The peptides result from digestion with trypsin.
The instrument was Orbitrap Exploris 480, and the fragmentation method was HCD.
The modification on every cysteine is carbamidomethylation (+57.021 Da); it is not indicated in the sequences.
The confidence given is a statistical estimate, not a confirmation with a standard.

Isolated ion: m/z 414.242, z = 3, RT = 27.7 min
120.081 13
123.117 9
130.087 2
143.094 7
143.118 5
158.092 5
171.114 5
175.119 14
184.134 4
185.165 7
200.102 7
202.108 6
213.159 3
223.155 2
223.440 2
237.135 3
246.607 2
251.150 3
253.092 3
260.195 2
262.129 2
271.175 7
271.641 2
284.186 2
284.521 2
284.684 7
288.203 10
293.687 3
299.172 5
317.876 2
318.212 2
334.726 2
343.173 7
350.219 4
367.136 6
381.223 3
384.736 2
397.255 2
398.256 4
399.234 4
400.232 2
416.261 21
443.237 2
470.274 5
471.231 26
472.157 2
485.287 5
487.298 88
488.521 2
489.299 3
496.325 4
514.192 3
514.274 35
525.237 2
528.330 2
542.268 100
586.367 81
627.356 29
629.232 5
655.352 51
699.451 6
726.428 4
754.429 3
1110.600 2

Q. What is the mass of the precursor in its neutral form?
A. 1239.704 Da. Working: subtract the proton mass 1.00728 from the m/z, then multiply by 3.

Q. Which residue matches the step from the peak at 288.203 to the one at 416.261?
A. Difference 128.058, in line with glutamine (Q) (residue mass 128.059).

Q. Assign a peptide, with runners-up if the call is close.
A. RADAGAIVAQLR (near certain)

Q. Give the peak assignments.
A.
143.118,VA-CO internal
158.092,y1-NH3
171.114,VA internal
175.119,y1
185.165,IV-CO internal
200.102,AQ internal
213.159,IV internal
271.175,y2-NH3
271.641,b6++
288.203,y2
293.687,y5++
299.172,VAQ internal
343.173,b3
399.234,y3-NH3
416.261,y3
443.237,a5
470.274,y4-NH3
471.231,b5
487.298,y4
514.274,a6
525.237,b6-NH3
542.268,b6
586.367,y5
627.356,a7
655.352,b7
699.451,y6

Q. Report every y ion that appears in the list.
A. y1, y2, y3, y4, y5 and y6.

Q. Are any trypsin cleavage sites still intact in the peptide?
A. The sequence shows 1: after R1.